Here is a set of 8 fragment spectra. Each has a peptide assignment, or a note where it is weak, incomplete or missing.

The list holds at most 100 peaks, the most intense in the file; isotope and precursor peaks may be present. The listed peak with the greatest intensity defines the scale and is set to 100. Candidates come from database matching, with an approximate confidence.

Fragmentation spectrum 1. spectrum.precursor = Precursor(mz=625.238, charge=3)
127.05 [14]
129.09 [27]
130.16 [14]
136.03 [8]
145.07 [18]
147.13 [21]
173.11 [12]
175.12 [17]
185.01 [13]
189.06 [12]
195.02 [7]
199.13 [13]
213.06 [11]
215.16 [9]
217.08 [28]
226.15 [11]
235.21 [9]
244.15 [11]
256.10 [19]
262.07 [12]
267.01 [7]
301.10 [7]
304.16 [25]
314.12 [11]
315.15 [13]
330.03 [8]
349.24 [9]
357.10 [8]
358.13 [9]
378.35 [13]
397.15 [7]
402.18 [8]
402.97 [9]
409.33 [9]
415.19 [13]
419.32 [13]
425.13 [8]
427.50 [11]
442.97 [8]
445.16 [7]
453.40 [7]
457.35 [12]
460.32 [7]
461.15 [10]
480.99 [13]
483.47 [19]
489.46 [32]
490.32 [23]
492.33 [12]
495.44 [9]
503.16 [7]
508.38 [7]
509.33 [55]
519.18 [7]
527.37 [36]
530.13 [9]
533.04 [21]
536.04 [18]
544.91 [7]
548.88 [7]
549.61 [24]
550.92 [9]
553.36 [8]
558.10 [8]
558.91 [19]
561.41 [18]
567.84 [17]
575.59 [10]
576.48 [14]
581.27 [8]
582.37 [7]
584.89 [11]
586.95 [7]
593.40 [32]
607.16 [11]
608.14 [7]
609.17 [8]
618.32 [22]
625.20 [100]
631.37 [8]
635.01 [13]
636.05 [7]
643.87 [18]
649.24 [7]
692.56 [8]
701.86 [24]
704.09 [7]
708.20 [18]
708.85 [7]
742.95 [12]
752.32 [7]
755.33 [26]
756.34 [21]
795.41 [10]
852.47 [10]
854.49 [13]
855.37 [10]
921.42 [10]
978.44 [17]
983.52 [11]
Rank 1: GSETDTDSEVHES(+79.97)ASDK (favoured) or GSETDTDSEVHESAS(+79.97)DK (outside chance)
Positional isomers that this scan does not fully resolve.
Precursor neutral mass: 1872.692 Da
What each peak is, assuming the first: 127.05 b_2-H2O, 129.09 y_1-H2O, 145.07 b_2, 147.13 y_1, 175.12 y_3^2+, 244.15 y_2-H2O, 256.10 b_3-H2O, 262.07 y_2, 349.24 y_3, 397.15 b_8^2+, 584.89 y_10^2+, 593.40 y_11-H3PO4^2+, 618.32 y_6-H3PO4, 755.33 y_7-H3PO4

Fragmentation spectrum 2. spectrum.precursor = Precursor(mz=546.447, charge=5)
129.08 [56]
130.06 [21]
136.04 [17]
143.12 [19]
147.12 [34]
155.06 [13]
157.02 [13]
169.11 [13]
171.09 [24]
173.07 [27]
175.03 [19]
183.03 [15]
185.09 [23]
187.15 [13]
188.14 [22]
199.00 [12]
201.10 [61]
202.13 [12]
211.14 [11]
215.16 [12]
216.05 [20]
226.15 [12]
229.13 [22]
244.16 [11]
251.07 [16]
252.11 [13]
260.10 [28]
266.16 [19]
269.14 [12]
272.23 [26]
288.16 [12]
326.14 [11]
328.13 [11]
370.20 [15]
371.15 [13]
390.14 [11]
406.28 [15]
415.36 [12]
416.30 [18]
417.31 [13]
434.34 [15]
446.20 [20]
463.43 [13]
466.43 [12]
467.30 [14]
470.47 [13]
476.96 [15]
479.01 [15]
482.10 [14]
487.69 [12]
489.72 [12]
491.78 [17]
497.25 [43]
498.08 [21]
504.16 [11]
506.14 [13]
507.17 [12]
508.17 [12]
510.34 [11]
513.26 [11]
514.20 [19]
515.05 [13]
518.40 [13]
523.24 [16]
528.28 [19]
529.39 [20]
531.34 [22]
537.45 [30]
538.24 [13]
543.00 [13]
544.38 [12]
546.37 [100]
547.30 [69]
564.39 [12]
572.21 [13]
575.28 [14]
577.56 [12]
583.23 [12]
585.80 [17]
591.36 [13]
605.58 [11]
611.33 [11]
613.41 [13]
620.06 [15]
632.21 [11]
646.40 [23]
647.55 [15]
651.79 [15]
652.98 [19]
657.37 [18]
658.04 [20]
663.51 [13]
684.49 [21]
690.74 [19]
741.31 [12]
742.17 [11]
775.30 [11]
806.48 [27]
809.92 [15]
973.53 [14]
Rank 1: no peptide assigned
Precursor neutral mass: 2727.199 Da

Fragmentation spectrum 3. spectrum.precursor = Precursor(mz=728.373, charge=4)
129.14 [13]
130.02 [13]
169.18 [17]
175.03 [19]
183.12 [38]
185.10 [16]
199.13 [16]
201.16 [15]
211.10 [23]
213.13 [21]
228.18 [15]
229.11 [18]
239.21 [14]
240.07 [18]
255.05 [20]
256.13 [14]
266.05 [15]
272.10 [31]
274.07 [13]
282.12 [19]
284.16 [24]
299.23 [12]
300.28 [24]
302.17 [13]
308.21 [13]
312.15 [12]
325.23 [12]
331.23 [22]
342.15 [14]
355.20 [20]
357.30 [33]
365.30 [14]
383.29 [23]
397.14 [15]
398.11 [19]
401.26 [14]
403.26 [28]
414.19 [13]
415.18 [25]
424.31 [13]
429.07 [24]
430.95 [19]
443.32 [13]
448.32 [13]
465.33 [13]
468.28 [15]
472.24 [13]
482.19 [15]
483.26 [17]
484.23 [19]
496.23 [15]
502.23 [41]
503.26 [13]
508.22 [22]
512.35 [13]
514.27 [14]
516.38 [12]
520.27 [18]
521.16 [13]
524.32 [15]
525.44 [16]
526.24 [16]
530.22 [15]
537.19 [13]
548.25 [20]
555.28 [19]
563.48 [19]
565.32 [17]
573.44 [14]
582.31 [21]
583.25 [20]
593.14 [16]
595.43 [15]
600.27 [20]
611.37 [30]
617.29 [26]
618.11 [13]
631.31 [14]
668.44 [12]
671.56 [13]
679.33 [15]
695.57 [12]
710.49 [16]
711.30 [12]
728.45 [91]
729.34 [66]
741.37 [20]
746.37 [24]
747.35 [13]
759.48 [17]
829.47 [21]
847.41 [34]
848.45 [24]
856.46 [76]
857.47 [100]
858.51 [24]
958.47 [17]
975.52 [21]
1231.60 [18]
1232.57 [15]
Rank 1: IPVPSS(+79.97)PVPIATIDLVQQQTEDVMPR (favoured) or IPVPS(+79.97)SPVPIATIDLVQQQTEDVMPR (outside chance) or IPVPSSPVPIAT(+79.97)IDLVQQQTEDVMPR (outside chance)
Positional isomers that this scan does not fully resolve.
Precursor neutral mass: 2909.463 Da
What each peak is, assuming the first: 175.03 y_1, 183.12 a_2, 211.10 b_2, 272.10 y_2, 403.26 y_3, 502.23 y_4, 503.26 y_4 isotope, 600.27 y_5-NH3, 617.29 y_5, 618.11 y_5 isotope, 746.37 y_6, 747.35 y_6 isotope, 759.48 b_8-H3PO4, 829.47 a_8 or y_7-H2O, 847.41 y_7, 856.46 b_9-H3PO4, 857.47 b_8, 858.51 b_8 isotope, 958.47 y_8-NH3, 975.52 y_8, 1231.60 y_10, 1232.57 y_10 isotope

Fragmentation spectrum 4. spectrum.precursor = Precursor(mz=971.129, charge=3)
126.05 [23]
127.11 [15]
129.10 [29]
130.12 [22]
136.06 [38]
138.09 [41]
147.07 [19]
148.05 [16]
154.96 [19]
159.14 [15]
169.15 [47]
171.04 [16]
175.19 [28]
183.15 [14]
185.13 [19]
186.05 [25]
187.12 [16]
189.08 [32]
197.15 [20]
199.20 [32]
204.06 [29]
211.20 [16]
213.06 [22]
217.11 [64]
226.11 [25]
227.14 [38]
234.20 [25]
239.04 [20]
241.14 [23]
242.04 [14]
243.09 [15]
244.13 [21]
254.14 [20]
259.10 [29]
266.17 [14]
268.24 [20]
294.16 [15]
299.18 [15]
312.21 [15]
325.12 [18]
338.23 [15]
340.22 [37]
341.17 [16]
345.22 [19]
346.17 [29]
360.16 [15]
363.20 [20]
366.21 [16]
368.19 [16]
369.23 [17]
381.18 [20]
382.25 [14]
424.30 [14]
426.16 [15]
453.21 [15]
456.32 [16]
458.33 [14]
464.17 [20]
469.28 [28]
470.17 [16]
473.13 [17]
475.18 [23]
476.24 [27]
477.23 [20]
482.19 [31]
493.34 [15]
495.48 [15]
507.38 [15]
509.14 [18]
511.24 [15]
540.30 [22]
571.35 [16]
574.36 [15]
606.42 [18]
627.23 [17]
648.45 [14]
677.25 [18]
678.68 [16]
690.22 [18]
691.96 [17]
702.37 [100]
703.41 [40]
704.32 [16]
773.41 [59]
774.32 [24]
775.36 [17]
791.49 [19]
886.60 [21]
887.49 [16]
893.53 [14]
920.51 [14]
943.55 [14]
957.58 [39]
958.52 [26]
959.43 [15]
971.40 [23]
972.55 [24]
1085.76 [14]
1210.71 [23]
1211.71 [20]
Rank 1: no peptide assigned
Precursor neutral mass: 2910.365 Da

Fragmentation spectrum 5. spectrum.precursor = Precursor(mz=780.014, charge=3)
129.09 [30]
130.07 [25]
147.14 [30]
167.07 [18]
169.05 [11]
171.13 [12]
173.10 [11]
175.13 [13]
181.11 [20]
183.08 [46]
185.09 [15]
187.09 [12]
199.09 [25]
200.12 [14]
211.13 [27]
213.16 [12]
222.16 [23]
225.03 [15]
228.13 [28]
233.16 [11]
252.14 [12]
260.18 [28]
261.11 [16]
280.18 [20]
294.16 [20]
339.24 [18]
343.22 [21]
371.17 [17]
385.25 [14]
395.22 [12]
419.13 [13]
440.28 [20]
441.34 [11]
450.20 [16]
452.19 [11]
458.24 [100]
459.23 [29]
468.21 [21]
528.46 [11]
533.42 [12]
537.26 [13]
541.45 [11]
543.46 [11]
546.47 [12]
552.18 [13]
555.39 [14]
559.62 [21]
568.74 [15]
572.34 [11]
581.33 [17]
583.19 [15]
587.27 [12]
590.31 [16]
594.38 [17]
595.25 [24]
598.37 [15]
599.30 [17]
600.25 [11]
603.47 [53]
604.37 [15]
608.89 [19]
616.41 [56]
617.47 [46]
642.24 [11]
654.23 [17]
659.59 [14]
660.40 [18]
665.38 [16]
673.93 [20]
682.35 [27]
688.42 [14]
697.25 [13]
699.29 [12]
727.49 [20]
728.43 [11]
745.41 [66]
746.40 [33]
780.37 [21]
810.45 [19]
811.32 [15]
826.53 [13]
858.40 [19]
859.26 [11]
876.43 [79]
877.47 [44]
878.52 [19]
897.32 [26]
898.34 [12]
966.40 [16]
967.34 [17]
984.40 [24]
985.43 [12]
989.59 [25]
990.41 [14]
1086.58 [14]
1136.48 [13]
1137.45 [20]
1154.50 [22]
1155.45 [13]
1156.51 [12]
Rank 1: LNDSDHQSST(+79.97)SPLMEGTPTIK (uncertain) or LNDSDHQSSTS(+79.97)PLMEGTPTIK (outside chance) or LNDSDHQSS(+79.97)TSPLMEGTPTIK (outside chance)
Positional isomers that this scan does not fully resolve.
Precursor neutral mass: 2337.020 Da
What each peak is, assuming the first: 129.09 y_1-H2O, 147.14 y_1, 211.13 b_2-NH3, 228.13 b_2, 260.18 y_2, 343.22 b_3 or y_3-H2O, 458.24 y_4, 459.23 y_4 isotope, 583.19 b_10^2+, 587.27 y_11^2+, 598.37 y_6-H2O, 616.41 y_6, 682.35 b_6, 745.41 y_7, 746.40 y_7 isotope, 858.40 y_8-H2O, 859.26 y_8-H2O isotope, 876.43 y_8, 877.47 y_8 isotope, 897.32 b_8, 898.34 b_8 isotope, 966.40 b_9-H2O, 967.34 b_9-NH3, 984.40 b_9, 985.43 b_9 isotope, 989.59 y_9 or b_18^2+, 1086.58 y_10, 1154.50 b_11-H3PO4, 1155.45 b_11-H3PO4 isotope

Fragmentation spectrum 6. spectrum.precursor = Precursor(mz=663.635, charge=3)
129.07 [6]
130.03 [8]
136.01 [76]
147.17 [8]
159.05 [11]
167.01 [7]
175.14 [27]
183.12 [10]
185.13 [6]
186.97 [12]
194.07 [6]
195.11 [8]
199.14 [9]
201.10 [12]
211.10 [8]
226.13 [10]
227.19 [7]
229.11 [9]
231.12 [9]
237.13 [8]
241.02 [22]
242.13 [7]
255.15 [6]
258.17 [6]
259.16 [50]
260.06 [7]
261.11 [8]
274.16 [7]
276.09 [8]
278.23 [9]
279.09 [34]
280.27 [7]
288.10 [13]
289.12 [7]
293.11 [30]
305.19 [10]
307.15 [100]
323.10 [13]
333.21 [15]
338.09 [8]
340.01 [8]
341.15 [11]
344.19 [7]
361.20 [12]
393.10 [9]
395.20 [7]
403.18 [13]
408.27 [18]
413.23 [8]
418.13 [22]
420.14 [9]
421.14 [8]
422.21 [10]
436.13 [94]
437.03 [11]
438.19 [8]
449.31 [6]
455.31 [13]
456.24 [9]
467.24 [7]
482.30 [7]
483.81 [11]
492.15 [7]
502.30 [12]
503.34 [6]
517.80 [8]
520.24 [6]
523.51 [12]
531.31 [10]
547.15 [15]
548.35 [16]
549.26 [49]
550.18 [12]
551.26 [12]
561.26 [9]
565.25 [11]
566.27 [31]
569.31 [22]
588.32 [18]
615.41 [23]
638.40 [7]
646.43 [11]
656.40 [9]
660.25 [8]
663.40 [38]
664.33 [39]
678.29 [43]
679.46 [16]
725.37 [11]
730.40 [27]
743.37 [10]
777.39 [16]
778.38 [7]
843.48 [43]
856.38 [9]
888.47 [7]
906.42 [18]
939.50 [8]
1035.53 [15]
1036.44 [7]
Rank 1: ASLS(+79.97)DLSSLEEVEGMSVR (uncertain) or ASLSDLS(+79.97)SLEEVEGMSVR (outside chance) or ASLSDLSS(+79.97)LEEVEGMSVR (outside chance) or AS(+79.97)LSDLSSLEEVEGMSVR (outside chance)
Positional isomers that this scan does not fully resolve.
Precursor neutral mass: 1987.883 Da
What each peak is, assuming the first: 159.05 b_2, 175.14 y_1, 274.16 y_2, 341.15 b_4-H3PO4, 344.19 y_3-NH3, 361.20 y_3, 492.15 y_4, 549.26 y_5, 550.18 y_5 isotope, 569.31 b_6-H3PO4, 656.40 b_12^2+ or b_7-H3PO4, 660.25 y_6-H2O, 678.29 y_6, 679.46 y_6 isotope, 743.37 b_8-H3PO4, 777.39 y_7, 778.38 y_7 isotope, 856.38 b_9-H3PO4, 888.47 y_8-H2O, 906.42 y_8, 1035.53 y_9, 1036.44 y_9 isotope

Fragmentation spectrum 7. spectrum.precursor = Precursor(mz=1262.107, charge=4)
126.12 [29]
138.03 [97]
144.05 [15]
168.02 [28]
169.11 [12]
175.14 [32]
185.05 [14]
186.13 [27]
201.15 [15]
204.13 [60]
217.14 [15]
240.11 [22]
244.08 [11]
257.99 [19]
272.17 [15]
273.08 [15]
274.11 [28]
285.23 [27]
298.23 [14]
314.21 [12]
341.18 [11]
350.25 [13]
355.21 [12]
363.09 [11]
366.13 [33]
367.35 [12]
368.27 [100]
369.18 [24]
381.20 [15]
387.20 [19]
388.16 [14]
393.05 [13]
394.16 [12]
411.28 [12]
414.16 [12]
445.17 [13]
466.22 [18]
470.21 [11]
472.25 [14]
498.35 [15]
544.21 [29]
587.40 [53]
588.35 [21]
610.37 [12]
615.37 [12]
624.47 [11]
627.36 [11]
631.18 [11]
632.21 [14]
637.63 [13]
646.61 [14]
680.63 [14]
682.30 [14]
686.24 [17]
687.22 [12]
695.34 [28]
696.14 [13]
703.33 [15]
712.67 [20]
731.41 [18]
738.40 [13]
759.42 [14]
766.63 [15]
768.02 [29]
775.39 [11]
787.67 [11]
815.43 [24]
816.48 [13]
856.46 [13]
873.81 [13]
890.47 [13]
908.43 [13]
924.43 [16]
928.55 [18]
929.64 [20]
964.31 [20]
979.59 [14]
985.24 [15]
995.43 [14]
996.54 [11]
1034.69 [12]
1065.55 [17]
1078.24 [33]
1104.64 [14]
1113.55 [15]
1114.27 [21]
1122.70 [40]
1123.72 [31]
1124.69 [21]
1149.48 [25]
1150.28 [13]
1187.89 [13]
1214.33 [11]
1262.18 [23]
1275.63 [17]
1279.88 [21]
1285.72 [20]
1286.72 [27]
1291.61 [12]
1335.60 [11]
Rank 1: RKT(+79.97)PPVSPDSEDIASSLDEQQQEMAASAAFIDQHYGHLIDTVLVR (probable) or RKTPPVS(+79.97)PDSEDIASSLDEQQQEMAASAAFIDQHYGHLIDTVLVR (outside chance)
Positional isomers that this scan does not fully resolve.
Modifications: phosphorylation on T3 | Molecular formula: C214H339N60O77PS | Precursor neutral mass: 5044.399 Da
What each peak is, assuming the first: 138.03 y_2^2+, 175.14 y_1, 274.11 y_2, 285.23 b_2, 368.27 b_3-H3PO4, 369.18 b_3-H3PO4 isotope, 387.20 y_3, 466.22 b_3, 472.25 b_8^2+, 587.40 y_5, 588.35 y_5 isotope, 695.34 b_12^2+, 731.41 a_6, 738.40 b_14-H3PO4^2+, 759.42 b_6, 815.43 y_7, 816.48 y_7 isotope, 928.55 y_8, 1065.55 y_9, 1078.24 y_19^2+, 1104.64 y_10-H2O, 1122.70 y_10, 1123.72 y_10 isotope, 1285.72 y_11, 1291.61 b_12-H3PO4

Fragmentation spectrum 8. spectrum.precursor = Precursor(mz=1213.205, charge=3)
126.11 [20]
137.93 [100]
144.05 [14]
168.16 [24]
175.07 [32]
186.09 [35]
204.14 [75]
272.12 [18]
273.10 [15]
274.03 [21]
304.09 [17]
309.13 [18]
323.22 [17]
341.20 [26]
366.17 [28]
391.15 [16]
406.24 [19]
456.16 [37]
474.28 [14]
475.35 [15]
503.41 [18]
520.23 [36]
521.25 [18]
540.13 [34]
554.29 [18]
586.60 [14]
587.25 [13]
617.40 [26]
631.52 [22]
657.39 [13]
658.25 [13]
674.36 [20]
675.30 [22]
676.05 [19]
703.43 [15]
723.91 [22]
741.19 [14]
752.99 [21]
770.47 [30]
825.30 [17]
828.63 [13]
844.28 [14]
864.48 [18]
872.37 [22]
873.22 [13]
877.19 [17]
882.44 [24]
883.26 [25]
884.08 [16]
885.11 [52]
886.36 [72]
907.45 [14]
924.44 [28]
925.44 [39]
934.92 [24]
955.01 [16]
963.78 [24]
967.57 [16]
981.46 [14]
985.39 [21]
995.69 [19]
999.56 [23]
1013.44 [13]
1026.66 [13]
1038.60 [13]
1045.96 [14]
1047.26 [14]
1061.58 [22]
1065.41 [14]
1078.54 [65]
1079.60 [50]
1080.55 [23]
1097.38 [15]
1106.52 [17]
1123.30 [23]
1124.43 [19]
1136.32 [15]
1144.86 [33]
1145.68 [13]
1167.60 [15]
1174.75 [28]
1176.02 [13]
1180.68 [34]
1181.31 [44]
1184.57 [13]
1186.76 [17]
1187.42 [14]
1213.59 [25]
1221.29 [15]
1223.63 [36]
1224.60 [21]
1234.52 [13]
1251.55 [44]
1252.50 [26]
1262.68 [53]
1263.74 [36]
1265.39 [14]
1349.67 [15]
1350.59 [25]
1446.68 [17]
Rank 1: unassigned
Precursor neutral mass: 3636.593 Da

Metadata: Sample source (organism): Mus musculus. Data were collected on Orbitrap Fusion Lumos. Fragment tolerance: 0.5 m/z.